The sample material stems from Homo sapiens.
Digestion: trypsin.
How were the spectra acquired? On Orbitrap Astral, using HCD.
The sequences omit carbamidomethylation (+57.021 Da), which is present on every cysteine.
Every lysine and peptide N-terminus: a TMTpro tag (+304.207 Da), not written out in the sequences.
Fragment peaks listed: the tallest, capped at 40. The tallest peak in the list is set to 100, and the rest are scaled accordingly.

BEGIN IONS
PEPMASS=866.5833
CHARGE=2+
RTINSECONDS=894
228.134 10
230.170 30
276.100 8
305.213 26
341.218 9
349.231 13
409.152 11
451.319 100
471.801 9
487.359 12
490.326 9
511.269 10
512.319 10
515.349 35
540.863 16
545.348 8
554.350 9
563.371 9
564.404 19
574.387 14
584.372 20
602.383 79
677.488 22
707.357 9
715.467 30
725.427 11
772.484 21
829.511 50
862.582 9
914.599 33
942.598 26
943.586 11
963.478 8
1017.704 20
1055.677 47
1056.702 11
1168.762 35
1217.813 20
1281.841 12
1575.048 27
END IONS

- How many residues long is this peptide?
  A total of 11 residues.

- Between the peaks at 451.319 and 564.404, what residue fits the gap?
  Subtraction gives 113.085, which matches the residue mass of leucine or isoleucine (L/I) (113.084).

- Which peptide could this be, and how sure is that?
  PLSIGGIIILK
Confidence: 99%
Other candidates: none in contention

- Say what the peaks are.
  451.319,y1 +K
564.404,y2 +L
677.488,y3 +I
1017.704,y7
1217.813,y9 +SI
515.349,b2 +PL
602.383,b3 +S
715.467,b4 +I
772.484,b5 +G
829.511,b6 +G
942.598,b7 +I
1055.677,b8 +I
1168.762,b9 +I
1281.841,b10 +L
584.372,b3-H2O
487.359,a2
574.387,a3
914.599,a7
228.134,int. IGG
341.218,int. IGGI
305.213,intact tag